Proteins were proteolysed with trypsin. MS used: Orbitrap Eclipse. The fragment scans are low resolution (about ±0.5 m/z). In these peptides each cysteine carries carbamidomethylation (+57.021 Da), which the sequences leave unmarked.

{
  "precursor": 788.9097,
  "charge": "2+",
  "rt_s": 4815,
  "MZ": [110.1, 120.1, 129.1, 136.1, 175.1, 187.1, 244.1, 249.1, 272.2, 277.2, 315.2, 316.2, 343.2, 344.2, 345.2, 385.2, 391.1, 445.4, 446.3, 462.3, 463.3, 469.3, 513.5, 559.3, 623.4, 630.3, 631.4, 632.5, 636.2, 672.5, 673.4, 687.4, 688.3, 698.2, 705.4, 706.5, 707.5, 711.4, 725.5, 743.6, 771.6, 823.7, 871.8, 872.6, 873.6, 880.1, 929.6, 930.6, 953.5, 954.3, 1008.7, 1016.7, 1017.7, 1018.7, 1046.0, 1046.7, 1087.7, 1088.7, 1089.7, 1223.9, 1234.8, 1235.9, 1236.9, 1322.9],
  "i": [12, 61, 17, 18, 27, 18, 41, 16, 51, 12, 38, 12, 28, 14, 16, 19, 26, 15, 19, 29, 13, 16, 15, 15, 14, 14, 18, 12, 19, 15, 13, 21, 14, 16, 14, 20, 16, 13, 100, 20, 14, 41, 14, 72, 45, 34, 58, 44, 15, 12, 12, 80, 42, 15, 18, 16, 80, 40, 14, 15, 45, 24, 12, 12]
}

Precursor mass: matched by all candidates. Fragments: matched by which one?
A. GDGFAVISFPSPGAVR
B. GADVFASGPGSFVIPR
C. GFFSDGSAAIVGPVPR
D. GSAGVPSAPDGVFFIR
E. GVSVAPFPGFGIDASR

Answer: B

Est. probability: 99%
Explained peaks: 1016.7 -> y10, 1087.7 -> y11, 872.6 -> y8, 120.1 -> Imm-F, 929.6 -> y9, 272.2 -> y2, 1234.8 -> y12, 873.6 -> y8 isotope, 930.6 -> y9 isotope, 1017.7 -> y10 isotope, 244.1 -> b3, 1088.7 -> y11 isotope, 462.3 -> a5, 343.2 -> b4, 175.1 -> y1, 1235.9 -> y12 isotope, 687.4 -> b8-18, 631.4 -> y5, 129.1 -> b2, 630.3 -> b7-18, 705.4 -> b8